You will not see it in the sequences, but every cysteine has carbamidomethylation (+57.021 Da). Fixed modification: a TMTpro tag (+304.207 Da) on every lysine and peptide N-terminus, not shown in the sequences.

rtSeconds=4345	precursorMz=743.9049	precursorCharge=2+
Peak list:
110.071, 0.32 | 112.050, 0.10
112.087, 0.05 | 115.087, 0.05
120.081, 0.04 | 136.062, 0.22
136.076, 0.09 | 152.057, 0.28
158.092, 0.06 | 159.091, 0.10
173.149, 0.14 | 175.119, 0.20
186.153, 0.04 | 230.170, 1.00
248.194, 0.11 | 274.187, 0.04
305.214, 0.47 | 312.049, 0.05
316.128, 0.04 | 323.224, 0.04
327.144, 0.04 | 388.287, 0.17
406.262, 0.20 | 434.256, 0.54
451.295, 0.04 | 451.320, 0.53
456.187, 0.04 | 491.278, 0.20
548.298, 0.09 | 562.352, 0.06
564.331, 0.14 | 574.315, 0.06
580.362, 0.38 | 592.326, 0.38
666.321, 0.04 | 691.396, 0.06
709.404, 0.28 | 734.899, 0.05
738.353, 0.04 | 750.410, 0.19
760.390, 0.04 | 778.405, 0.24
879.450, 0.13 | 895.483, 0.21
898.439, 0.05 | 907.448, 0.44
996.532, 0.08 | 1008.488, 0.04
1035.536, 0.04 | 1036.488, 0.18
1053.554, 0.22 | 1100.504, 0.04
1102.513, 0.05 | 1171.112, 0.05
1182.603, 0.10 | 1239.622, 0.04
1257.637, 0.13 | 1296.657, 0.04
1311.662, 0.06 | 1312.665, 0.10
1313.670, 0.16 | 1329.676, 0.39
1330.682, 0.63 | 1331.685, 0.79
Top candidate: EGTWEEK, probability 99%
Modifications: only the fixed ones
Chemical formula: C54[13C]14H105N11[15N]4O21
Monoisotopic mass: 1485.7961 Da
Intensity explained: 47%
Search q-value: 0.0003
Protein match: GDP-fucose protein O-fucosyltransferase 2 (POFUT2, Q9Y2G5)
Stretches of unproven order: none
Fragment ions:
mz,ion
434.256,b1+
451.320,y1+
305.214,intact tag
907.448,b5+
592.326,b3+
580.362,y2+
709.404,y3+
778.405,b4+
1053.554,y6+
895.483,y4+
406.262,a1+
491.278,b2+
750.410,a4+
1036.488,b6+
564.331,a3+
879.450,a5+
159.091,Imm-W
996.532,y5+
574.315,b3-H2O+
562.352,y2-H2O+
691.396,y3-H2O+
734.899,p-H2O++
760.390,b4-H2O+
1008.488,a6+
1035.536,y6-H2O+

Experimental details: The sample under study is from Homo sapiens. Digestion enzyme: trypsin. Mass spectrometer: Orbitrap Exploris 480. Fragmentation method: HCD.